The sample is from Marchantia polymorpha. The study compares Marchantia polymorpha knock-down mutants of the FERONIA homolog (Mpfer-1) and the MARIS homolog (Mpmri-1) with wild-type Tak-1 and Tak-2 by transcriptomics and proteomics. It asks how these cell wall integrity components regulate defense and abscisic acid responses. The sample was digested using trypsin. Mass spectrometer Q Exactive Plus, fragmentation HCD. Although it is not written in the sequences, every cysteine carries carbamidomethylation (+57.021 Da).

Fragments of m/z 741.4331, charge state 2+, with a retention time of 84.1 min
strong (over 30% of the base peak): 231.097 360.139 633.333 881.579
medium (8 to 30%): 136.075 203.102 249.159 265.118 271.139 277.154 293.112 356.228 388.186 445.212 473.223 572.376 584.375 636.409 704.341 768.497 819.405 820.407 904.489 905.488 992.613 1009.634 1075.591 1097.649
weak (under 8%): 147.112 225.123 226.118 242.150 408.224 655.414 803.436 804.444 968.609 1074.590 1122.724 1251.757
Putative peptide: TEELQPLVLNVVK (confidence 0.99)
Modified residues: none | Calculated monoisotopic mass: 1480.8501 Da | Intensity explained: 49% | Backbone bonds with an ion: 6 of 12 | Neutral mass: 1480.852 Da | Order taken from the database: T1-E2, P6-V8, L9-V12
Fragment annotation: 147.11 = y_1 | 203.10 = a_2 | 226.12 = internal-QP | 231.10 = b_2 | 242.15 = internal-LQ | 360.14 = b_3 | 473.22 = b_4 | 572.38 = y_5 | 636.41 = internal-PLVLNV | 881.58 = y_8 | 992.61 = y_9-NH3 | 1009.63 = y_9 | 1122.72 = y_10 | 1251.76 = y_11